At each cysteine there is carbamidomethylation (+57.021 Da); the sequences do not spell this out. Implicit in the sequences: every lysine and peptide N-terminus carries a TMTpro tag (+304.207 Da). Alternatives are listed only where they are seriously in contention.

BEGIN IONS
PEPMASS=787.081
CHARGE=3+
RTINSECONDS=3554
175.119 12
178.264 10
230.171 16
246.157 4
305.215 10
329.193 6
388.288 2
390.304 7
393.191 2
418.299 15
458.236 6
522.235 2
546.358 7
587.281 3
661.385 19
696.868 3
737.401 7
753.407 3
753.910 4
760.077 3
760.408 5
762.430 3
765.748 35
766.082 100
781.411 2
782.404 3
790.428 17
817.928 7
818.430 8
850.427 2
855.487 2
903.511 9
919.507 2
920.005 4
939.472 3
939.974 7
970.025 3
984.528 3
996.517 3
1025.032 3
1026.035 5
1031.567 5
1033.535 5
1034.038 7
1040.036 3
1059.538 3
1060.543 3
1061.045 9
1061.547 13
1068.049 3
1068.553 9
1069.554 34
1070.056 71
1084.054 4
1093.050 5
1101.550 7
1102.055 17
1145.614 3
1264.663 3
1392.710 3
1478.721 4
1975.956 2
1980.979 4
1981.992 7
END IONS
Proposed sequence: LQDEIQNMKEEM(+15.99)AR
Match probability: 0.99
Elemental formula: C86[13C]14H169N23[15N]4O33S2
Monoisotopic mass: 2358.2169 Da
Bonds covered: 11 of 13
Source protein: Vimentin (Vim, P20152)
Protein positions: 365-378
Organism: Mus musculus
Measured neutral mass: 2358.221 Da
Stretches of unproven order: M8-E10
Fragment assignments: {"765.748": "precursor-CH4SO^3", "661.385": "b3", "790.428": "b4", "418.299": "b1", "175.119": "y1", "305.215": "cleaved tag", "903.511": "b5", "390.304": "a1", "546.358": "b2", "458.236": "y4-CH4SO", "329.193": "y3-CH4SO", "1031.567": "b6", "1084.054": "b13-H2O^2", "246.157": "y2", "920.005": "b10^2 isotope", "587.281": "y5-CH4SO", "1264.663": "y8-CH4SO", "1145.614": "b7", "762.430": "a4", "522.235": "y4", "781.411": "precursor-NH3^3", "393.191": "y3", "919.507": "b10^2"}

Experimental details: Sampled organism(s): Mus musculus. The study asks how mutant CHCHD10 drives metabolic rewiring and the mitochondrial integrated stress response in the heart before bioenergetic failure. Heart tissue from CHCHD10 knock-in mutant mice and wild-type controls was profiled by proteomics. Heart tissue was minced, homogenized and lysed in 9 M urea, 50 mM Tris pH 8 with phosphatase and protease inhibitors. LC-MS/MS was run on an Orbitrap Fusion Lumos. Recorded for this sample: material: heart. Proteins were digested with trypsin. Instrument: Orbitrap Fusion Lumos (fragmentation by HCD).